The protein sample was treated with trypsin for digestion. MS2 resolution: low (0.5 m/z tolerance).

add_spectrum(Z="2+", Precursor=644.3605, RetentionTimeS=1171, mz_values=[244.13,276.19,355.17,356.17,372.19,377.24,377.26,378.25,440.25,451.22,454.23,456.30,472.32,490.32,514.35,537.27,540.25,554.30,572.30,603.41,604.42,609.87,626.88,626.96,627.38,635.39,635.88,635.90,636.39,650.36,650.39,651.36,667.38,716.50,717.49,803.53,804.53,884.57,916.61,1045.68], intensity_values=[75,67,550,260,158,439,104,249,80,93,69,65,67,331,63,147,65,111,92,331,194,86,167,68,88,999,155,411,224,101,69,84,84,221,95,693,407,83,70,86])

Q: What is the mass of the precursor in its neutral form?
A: 1286.706 Da. Working: subtract the proton mass 1.00728 from the m/z, then multiply by 2.

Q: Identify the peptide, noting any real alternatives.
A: QDQLSLLLTEK
Conf.: 0.99
Lower-ranked matches: none found

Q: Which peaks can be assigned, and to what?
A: 635.39 -> parent-H2O^2; 803.53 -> y7; 355.17 -> b3-NH3; 377.24 -> y3; 804.53 -> y7 M+1; 490.32 -> y4; 603.41 -> y5; 716.50 -> y6; 372.19 -> b3; 554.30 -> b5-H2O; 717.49 -> y6 M+1; 572.30 -> b5; 667.38 -> b6-H2O; 244.13 -> b2; 916.61 -> y8; 276.19 -> y2; 472.32 -> y4-H2O

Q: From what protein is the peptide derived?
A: MAP-homologous protein 1 (MHP1, P43638), residues 1064 to 1074.